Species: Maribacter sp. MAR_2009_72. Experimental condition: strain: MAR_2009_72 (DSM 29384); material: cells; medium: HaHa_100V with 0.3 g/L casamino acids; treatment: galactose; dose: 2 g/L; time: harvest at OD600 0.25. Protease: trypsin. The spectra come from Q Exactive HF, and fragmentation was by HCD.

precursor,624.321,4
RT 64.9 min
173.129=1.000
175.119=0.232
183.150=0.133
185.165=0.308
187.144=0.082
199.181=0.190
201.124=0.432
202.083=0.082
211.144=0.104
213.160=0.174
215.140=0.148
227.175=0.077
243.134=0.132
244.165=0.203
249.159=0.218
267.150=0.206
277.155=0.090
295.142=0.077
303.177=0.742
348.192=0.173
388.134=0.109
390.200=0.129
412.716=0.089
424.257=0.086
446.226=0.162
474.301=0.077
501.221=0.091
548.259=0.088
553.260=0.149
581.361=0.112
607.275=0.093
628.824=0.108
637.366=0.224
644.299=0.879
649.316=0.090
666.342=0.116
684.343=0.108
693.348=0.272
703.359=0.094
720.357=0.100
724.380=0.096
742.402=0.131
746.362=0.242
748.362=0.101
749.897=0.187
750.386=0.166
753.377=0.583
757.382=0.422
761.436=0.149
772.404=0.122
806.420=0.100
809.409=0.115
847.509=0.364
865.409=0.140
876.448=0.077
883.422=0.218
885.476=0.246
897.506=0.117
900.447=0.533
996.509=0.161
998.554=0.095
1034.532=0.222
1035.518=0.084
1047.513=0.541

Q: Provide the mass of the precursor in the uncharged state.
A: With 1.00728 as the proton mass, (m/z − 1.00728) × 4 = 2493.255 Da.

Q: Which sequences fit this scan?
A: IYKDFDTLIEEELKLPEDQR
Conf.: 99%

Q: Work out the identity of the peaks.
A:
644.299 → y5
303.177 → y2
757.382 → y6
693.348 → y11^2+
885.476 → y7
175.119 → y1
249.159 → a2
883.422 → b7
749.897 → y12^2+
996.509 → b8
865.409 → b7-H2O
388.134 → int. EEE
684.343 → b11^2+
628.824 → y10^2+
806.420 → y13^2+
998.554 → y8
501.221 → int. IEEE
277.155 → b2

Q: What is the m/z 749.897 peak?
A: That peak, m/z 749.897, is y12^2+: the last 12 residues (IEEELKLPEDQR), charge 2+.

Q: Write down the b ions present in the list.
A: b2, b7, b8 and b11.